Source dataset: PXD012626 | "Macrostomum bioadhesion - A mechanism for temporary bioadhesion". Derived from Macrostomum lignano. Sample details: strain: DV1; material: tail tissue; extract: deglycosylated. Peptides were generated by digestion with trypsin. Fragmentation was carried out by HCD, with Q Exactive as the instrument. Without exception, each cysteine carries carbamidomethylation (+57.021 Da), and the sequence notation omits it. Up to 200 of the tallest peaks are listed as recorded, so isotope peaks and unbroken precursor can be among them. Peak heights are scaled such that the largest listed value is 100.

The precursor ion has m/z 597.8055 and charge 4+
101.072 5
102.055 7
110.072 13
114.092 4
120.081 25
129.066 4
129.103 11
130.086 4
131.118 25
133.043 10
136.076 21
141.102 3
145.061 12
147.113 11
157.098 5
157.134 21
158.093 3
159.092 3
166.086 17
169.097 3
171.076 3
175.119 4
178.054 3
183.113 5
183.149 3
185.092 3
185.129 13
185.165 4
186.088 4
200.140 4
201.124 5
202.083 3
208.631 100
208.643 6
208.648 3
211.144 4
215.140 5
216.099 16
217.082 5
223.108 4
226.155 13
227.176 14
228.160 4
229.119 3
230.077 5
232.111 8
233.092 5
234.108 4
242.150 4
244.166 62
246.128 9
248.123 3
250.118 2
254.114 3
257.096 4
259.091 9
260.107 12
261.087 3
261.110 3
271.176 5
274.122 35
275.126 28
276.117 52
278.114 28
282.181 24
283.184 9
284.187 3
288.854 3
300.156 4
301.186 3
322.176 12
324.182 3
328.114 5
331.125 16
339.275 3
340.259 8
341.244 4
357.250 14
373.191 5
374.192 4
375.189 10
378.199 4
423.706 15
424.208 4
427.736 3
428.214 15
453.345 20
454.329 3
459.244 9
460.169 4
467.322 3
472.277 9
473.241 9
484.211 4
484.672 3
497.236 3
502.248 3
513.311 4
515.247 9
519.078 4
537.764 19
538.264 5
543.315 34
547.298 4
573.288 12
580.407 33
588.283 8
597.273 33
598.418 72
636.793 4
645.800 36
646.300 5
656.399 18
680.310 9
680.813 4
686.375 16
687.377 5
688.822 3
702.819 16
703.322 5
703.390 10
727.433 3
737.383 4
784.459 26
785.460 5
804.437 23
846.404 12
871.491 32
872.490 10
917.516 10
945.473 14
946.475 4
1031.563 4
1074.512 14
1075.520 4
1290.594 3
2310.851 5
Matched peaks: 244.166 = y2, 645.800 = b12^2, 543.315 = y5, 871.491 = y9, 784.459 = y8, 537.764 = b10^2, 656.399 = y6, 216.099 = int(SGA), 686.375 = b7, 331.125 = int(TDN), 702.819 = b13^2, 423.706 = b8^2, 945.473 = b9, 1074.512 = b10, 357.250 = y3, 226.155 = y2-H2O, 110.072 = H immonium, 846.404 = b8, 573.288 = b6, 147.113 = y1, 129.103 = y1-H2O, 133.043 = C(cam) immonium, 872.490 = y9 isotope, 473.241 = b9^2, 472.277 = y4, 588.283 = b11^2, 102.055 = E immonium, 703.322 = b13^2 isotope, 538.264 = b10^2 isotope, 373.191 = int(ICV), 785.460 = y8 isotope, 687.377 = b7 isotope, 101.072 = a2, 646.300 = b12^2 isotope, 129.066 = b2, 1075.520 = b10 isotope, 300.156 = int(IAD), 946.475 = b9 isotope, 242.150 = int(GAI), 636.793 = b12-H2O^2, 130.086 = y1-NH3, 424.208 = b8^2 isotope, 186.088 = b3, 460.169 = int(ETDN), 427.736 = y9-NH3^2, 1290.594 = b12, 727.433 = y7, 158.093 = a3
Peptide matches:
  AGGIHHICVETDNISGAIADLPK (very strong)
Modified residues: only the fixed ones
Elemental formula: C102H166N30O34S
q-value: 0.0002
Protein match: Methylmalonyl-CoA epimerase, mitochondrial (BOX15_Mlig004497g1, A0A267EKD3)
Position in protein: 120-142
Organism: Macrostomum lignano
Precursor neutral mass: 2387.193 Da
Residues the ladder does not order: A1-G2, I4-H6